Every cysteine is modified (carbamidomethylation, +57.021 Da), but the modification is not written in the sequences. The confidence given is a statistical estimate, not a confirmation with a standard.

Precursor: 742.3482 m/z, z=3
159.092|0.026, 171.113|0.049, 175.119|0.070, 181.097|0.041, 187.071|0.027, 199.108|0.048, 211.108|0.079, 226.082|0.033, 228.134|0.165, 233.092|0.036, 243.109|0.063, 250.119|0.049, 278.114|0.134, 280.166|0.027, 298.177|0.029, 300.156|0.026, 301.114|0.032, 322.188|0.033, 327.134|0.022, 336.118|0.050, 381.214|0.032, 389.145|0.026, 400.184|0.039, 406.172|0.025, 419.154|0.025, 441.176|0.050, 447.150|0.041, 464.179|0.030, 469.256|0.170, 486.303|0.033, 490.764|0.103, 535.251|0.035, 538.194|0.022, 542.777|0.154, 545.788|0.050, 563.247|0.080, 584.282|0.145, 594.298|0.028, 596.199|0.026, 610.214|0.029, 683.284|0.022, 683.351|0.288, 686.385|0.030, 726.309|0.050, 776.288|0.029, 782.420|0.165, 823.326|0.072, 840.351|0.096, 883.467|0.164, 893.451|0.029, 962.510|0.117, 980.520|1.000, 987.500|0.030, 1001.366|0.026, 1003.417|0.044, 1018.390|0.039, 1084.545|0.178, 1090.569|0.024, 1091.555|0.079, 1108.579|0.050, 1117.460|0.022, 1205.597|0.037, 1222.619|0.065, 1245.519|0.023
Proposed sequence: VQGDYYNYNQPTVVDFFR, 99%
Molecular formula: C103H141N25O31
Precursor error: +0.1 ppm
Cleavages seen: 15 of 17
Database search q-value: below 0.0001
Peaks accounted for: 171.113 [int. PT-CO] | 175.119 [y1+] | 181.097 [int. PT-H2O] | 199.108 [int. PT] | 211.108 [b2-NH3+] | 228.134 [b2+] | 243.109 [int. NQ] | 250.119 [int. YN-CO] | 278.114 [int. YN] | 280.166 [int. PTV-H2O] | 298.177 [int. PTV] | 301.114 [int. QGD] | 322.188 [y2+] | 327.134 [int. YY] | 336.118 [int. GDY] | 400.184 [b4+] | 406.172 [int. YNQ] | 441.176 [int. YYN] | 464.179 [int. QGDY] | 469.256 [y3+] | 490.764 [y8++] | 535.251 [a5+] | 545.788 [y9-H2O++] | 563.247 [b5+] | 584.282 [y4+] | 683.351 [y5+] | 726.309 [b6+] | 782.420 [y6+] | 823.326 [b7-NH3+] | 840.351 [b7+] | 883.467 [y7+] | 962.510 [y8-H2O+] | 980.520 [y8+] | 1003.417 [b8+] | 1090.569 [y9-H2O+] | 1091.555 [y9-NH3+] | 1108.579 [y9+] | 1117.460 [b9+] | 1205.597 [y10-NH3+] | 1222.619 [y10+] | 1245.519 [b10+]

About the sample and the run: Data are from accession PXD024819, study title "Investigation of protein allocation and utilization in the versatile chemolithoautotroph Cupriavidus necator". The sample was sourced from Cupriavidus necator H16. Conditions of this sample: strain: H16 (DSM 428); genome: GCA_000009285.2; material: whole cells; setting: chemostat steady state; medium: minimal medium, ammonium limitation (fructose carbon source); dilution rate: 0.20 per hour. Cleavage enzyme: trypsin. Fragmentation: HCD; instrument: Q Exactive HF.